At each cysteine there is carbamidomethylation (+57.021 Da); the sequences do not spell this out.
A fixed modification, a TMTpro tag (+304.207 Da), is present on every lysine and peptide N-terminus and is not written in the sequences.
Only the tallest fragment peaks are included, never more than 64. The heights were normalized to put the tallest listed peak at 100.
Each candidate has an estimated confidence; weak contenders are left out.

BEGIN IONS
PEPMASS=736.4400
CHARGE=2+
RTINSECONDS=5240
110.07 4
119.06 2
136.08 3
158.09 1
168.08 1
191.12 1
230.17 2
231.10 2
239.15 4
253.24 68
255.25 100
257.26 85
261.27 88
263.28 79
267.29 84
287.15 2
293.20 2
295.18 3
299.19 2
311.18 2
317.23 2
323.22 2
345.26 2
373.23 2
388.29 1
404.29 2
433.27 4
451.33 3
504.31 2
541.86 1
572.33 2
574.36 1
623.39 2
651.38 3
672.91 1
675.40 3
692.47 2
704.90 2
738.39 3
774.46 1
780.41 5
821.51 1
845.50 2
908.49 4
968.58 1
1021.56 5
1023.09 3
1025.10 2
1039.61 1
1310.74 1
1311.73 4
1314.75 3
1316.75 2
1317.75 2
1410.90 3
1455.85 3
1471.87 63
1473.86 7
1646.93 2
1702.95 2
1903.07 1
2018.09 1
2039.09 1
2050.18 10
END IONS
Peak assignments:
451.33 y1 +K
692.47 y3 +QI
821.51 y4 +E
968.58 y5 +F
1039.61 y6 +A
433.27 b1 +Q
504.31 b2 +A
651.38 b3 +F
780.41 b4 +E
908.49 b5 +Q
1021.56 b6 +I
623.39 a3
1471.87 p
Proposed sequence: QAFEQIK
Estimated confidence: 90%
Elemental formula: C55[13C]14H112N12[15N]4O18
Calculated mass: 1470.8692 Da
Mass error: -2.5 ppm
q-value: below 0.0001
Measured neutral mass: 1470.865 Da
Order taken from the database: none

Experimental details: The sample is from Cricetulus griseus. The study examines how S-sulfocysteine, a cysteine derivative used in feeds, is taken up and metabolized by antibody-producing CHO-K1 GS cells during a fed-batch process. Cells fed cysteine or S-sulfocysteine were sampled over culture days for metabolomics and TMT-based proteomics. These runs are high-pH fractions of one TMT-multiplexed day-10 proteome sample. The sample: run type: fraction series; strain: CHO-K1 GS; material: cells; extract: tryptic peptides, high pH reversed-phase fraction; fraction: fraction 3. Cleavage enzyme: trypsin. MS used: timsTOF Pro.